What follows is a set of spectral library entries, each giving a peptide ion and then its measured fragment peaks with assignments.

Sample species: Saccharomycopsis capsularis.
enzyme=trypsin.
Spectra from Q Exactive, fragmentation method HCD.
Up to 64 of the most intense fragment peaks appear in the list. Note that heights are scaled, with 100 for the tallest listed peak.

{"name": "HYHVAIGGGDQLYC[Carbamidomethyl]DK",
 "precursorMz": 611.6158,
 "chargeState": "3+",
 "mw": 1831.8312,
 "mz": [101.071, 110.071, 115.050, 120.081, 129.102, 130.086, 133.043, 136.075, 147.112, 157.134, 171.112, 181.097, 183.112, 187.107, 201.123, 205.600, 209.141, 219.597, 226.119, 230.080, 237.136, 244.092, 244.129, 247.104, 249.160, 255.135, 262.139, 269.132, 276.064, 287.098, 290.160, 290.653, 301.061, 301.129, 304.650, 308.171, 311.109, 347.195, 355.069, 357.067, 380.124, 420.177, 422.170, 424.169, 428.194, 438.187, 439.129, 471.232, 499.230, 504.236, 512.749, 537.255, 568.270, 580.294, 585.231, 608.292, 698.313, 713.390, 721.374, 809.352, 913.496, 1055.442, 1112.468, 1113.456],
 "intensity": [11, 47, 11, 7, 24, 12, 10, 60, 31, 14, 11, 10, 12, 10, 11, 8, 10, 17, 11, 39, 8, 10, 15, 8, 8, 18, 36, 97, 12, 19, 17, 12, 8, 38, 73, 13, 15, 14, 21, 19, 9, 100, 64, 8, 28, 72, 9, 8, 29, 12, 16, 26, 9, 13, 66, 68, 26, 24, 10, 22, 9, 9, 28, 18],
 "assignment": ["imm Q", "imm H", "internal-GG", "", "y(1)-18", "y(1)-17", "imm C(cam)", "imm Y", "y(1)", "", "internal-VA", "", "", "", "", "", "internal-HV-28", "b(3)^2", "", "", "internal-HV", "internal-DQ", "y(2)-18", "", "", "", "y(2)", "b(4)^2", "internal-C[Carbamidomethyl]D", "internal-GGGD", "", "", "", "b(2)", "b(5)^2", "internal-HVA", "", "", "", "", "", "b(3)-18", "y(3)", "", "", "b(3)", "internal-YC[Carbamidomethyl]D", "internal-YHVA", "", "b(10)^2", "", "b(4)", "b(11)^2", "a(5)", "y(4)", "b(5)", "y(5)", "", "b(6)", "y(6)-17", "", "y(9)", "y(10)", ""]}
Match probability: 0.99